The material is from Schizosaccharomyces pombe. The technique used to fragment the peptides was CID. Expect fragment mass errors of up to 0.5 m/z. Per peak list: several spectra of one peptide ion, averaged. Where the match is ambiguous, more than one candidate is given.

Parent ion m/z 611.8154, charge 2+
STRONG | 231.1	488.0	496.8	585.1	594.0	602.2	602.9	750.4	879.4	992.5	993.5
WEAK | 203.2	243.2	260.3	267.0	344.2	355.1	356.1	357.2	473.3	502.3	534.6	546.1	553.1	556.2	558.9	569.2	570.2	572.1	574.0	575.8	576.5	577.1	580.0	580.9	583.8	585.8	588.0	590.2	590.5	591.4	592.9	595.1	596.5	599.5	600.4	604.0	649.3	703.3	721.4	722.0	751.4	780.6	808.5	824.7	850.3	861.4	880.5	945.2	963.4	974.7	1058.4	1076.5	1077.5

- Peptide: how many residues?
  10 residues in total.

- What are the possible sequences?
    TEIETM[Oxidation]ELLK (firm)

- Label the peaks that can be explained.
  260.3 [y2], 502.3 [y4], 649.3 [y5], 750.4 [y6], 879.4 [y7], 992.5 [y8], 496.8 [y8++], 231.1 [b2], 344.2 [b3], 473.3 [b4], 721.4 [b6], 850.3 [b7], 963.4 [b8], 1076.5 [b9], 243.2 [y2-NH3], 861.4 [y7-H2O], 556.2 [b5-H2O], 703.3 [b6-H2O], 1058.4 [b9-H2O], 203.2 [a2], 602.9 [precursor-H2O++], 751.4 [y6 isotope], 880.5 [y7 isotope], 993.5 [y8 isotope], 1077.5 [b9 isotope]

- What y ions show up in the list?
  y2, y4, y5, y6, y7 and y8.

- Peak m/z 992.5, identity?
  That peak, m/z 992.5, is y8: the last 8 residues (IETMELLK), charge 1+.

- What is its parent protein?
  Serine/threonine-protein kinase ppk29 (ppk29, Q9USS2), residues 73 to 82.

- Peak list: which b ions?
  b2, b3, b4, b6, b7, b8 and b9.